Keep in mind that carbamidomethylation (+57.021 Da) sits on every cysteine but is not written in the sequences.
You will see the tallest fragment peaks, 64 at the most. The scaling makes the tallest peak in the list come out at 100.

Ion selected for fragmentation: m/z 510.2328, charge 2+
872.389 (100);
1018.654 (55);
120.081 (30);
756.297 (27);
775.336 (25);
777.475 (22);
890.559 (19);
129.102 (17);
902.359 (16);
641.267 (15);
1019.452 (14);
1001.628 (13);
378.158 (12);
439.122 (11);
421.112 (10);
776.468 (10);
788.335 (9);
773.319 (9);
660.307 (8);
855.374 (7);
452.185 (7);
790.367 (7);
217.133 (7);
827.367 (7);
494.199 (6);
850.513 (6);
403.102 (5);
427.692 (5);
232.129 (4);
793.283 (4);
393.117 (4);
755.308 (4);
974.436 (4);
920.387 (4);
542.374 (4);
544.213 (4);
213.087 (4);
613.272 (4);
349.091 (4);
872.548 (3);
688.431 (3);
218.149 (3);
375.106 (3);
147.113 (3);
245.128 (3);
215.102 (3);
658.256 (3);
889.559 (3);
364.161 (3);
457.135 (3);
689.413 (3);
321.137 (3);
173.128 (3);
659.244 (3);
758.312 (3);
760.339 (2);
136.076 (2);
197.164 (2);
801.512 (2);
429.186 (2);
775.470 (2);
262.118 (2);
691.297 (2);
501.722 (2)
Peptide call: FPDSGHFNV
Probability correct: 99%
Modifications: none | Precursor mass error: +0.2 ppm | Matched intensity: 42% | Backbone bonds with an ion: 5 of 8 | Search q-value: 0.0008 | Protein: T-complex protein 1 subunit theta (CCT8, P50990) | Residues: 191-199
Assignments: 120.08 imm F; 215.10 y2-NH3; 217.13 a2; 232.13 y2; 245.13 b2; 321.14 b6²⁺; 427.69 y8-H2O²⁺; 429.19 SGHF internal; 494.20 PDSGH internal; 501.72 prec-NH3²⁺; 613.27 a6; 641.27 b6; 660.31 y6; 758.31 y7-NH3; 760.34 a7; 775.34 y7; 788.34 b7; 872.39 y8; 1019.45 prec

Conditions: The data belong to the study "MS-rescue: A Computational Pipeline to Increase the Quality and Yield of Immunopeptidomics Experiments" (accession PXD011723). Species: Homo sapiens. Measurement was carried out with no protease digestion. Mass spectrometer used: Orbitrap Fusion Lumos.